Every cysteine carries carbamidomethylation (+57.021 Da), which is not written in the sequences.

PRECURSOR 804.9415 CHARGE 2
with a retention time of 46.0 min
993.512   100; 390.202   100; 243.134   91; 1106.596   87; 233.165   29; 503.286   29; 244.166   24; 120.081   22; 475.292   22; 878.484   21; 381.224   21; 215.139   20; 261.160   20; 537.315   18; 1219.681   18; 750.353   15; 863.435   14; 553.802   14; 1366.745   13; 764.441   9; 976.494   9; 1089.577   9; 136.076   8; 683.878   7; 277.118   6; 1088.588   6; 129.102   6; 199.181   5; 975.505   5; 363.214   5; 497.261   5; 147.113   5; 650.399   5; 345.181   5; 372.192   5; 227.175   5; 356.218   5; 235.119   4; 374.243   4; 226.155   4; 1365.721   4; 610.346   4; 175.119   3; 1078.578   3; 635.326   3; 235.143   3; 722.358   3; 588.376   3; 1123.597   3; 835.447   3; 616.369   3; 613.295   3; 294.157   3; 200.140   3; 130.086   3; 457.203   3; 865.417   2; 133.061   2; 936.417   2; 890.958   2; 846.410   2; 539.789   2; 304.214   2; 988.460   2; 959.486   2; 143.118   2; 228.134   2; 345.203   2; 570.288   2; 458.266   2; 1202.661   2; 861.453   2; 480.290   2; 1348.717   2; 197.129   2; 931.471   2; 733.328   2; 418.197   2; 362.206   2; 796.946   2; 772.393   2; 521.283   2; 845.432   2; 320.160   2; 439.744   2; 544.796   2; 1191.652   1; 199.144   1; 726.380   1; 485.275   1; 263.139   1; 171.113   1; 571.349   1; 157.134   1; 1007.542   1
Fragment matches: 120.081 is immonium F | 129.102 is y1-H2O | 130.086 is y1-NH3 | 143.118 is int(IG-CO) | 147.113 is y1 | 171.113 is int(IG) | 199.181 is int(II-CO) | 200.140 is int(NI-CO) | 215.139 is a2 | 226.155 is y2-H2O | 227.175 is int(II) | 228.134 is int(NI) | 233.165 is int(FI-CO) | 235.119 is int(HP) | 243.134 is b2 | 244.166 is y2 | 261.160 is int(FI) | 277.118 is int(EF) | 294.157 is int(GVH) | 362.206 is a3 | 363.214 is y3-H2O | 372.192 is b3-H2O | 374.243 is int(FII) | 381.224 is y3 | 390.202 is b3 | 439.744 is y8++ | 457.203 is int(IN(+0.98)NN) | 475.292 is a4 | 480.290 is y4 | 485.275 is b4-H2O | 497.261 is y9++ | 503.286 is b4 | 537.315 is y5 | 553.802 is y10++ | 588.376 is a5 | 610.346 is y11++ | 616.369 is b5 | 650.399 is y6 | 683.878 is y12++ | 764.441 is y7 | 861.453 is y8-NH3 | 878.484 is y8 | 959.486 is b8 | 976.494 is y9-NH3 | 993.512 is y9 | 1089.577 is y10-NH3 | 1106.596 is y10 | 1202.661 is y11-NH3 | 1219.681 is y11 | 1365.721 is b12 | 1366.745 is y12
Top hit: LEFIIN(+0.98)NNIGVHPK (prob. 0.99)
Chemical formula: C74H117N19O21
Calculated monoisotopic mass: 1607.8671 Da
Error: +0.8 ppm
Intensity explained: 85%
Bonds covered: 12 of 13
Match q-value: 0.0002
Source protein: Phosphoenolpyruvate synthase (ppsA, Q0KA33)
Taxon: Cupriavidus necator
Residues whose order the peaks leave open: L1-E2

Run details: organism=Cupriavidus necator H16. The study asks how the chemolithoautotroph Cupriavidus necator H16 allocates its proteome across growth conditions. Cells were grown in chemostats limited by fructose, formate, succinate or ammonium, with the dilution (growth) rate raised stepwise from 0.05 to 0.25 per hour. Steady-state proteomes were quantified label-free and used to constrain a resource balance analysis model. Sample conditions: strain: H16 (DSM 428); genome: GCA_000009285.2; material: whole cells; setting: chemostat steady state; medium: minimal medium, ammonium limitation (fructose carbon source); dilution rate: 0.20 per hour. Digestion: trypsin. The measurements used Q Exactive HF as the mass spectrometer and HCD for fragmentation.